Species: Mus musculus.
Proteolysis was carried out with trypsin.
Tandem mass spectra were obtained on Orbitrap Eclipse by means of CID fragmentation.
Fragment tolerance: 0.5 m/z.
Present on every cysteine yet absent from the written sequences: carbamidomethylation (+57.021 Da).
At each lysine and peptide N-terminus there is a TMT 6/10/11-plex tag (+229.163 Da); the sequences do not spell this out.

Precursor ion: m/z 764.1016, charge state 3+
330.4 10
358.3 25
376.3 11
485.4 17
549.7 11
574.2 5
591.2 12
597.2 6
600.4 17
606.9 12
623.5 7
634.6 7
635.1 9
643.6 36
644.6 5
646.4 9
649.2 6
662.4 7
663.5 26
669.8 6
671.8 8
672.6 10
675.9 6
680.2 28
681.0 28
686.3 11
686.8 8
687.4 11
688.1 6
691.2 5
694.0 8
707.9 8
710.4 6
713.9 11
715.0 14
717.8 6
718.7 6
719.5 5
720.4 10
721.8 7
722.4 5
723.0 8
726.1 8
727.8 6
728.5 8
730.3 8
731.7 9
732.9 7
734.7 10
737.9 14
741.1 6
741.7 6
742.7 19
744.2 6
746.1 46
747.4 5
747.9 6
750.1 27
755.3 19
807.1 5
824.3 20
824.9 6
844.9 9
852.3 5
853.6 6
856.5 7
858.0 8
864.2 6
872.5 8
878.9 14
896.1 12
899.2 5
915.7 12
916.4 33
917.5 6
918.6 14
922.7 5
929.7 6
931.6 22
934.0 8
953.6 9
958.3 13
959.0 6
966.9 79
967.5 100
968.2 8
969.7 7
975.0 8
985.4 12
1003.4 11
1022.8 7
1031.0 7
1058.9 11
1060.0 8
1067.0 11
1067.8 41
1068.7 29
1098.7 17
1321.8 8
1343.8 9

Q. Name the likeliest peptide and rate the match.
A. QPFTIDNFEIGRPLGK
ID confidence: high, 99%
Close rivals: none close

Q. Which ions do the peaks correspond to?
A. {"376.3": "y1", "643.6": "y4", "856.5": "y6", "969.7": "y7", "485.4": "y7²⁺", "1098.7": "y8", "623.5": "y9²⁺", "918.6": "y14²⁺", "967.5": "y15²⁺", "358.3": "b1", "931.6": "b6", "1321.8": "b9", "746.1": "b11²⁺", "929.7": "b14²⁺", "330.4": "a1", "958.3": "b15²⁺ or y15-H2O²⁺", "644.6": "y4 iso1"}

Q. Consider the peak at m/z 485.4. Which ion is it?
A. m/z 485.4: y7²⁺, the last 7 residues (IGRPLGK), charge 2+.

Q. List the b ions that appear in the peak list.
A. b1, b6, b9, b11 and b14.